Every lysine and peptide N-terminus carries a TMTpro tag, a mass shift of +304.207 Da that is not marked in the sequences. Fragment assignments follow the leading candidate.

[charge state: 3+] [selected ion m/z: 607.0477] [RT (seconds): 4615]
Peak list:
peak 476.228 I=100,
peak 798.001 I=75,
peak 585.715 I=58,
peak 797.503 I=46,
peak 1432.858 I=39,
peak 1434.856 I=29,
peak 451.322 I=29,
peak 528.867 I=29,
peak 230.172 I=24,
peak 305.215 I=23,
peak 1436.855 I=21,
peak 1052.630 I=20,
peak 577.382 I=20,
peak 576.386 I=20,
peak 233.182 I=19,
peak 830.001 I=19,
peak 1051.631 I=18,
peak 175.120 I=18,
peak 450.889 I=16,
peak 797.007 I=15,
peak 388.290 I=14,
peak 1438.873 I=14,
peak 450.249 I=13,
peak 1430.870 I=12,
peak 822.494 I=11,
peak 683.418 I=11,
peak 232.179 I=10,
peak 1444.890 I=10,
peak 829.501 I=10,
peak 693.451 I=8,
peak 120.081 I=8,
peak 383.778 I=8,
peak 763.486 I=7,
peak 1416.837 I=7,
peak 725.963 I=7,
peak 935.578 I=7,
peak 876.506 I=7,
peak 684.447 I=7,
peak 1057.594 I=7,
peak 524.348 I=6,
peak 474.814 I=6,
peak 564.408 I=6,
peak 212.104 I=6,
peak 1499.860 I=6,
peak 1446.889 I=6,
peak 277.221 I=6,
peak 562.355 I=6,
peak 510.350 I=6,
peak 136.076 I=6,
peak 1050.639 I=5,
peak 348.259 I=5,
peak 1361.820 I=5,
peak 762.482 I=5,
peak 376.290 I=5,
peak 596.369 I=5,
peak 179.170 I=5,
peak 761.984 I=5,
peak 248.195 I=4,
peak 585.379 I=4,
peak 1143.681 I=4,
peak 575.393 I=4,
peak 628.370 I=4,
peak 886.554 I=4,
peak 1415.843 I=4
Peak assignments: 451.322 [y1], 564.408 [y2], 693.451 [y3], 822.494 [y4], 935.578 [y5], 684.447 [y6²⁺], 628.370 [b5²⁺], 585.715 [precursor-CH4SO³⁺], 305.215 [cleaved tag]
Best match: M[Oxidation]KLEELK
Probability: 45%
Alternative assignments: M[Oxidation]KLEEIK (45%)
Neutral mass: 1818.121 Da

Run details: Sample origin: Mus musculus. Experimental condition: run type: fraction series; material: cerebellum; fraction: 20. Proteolysis was carried out with trypsin. How were the spectra acquired? On Orbitrap Exploris 480, using HCD.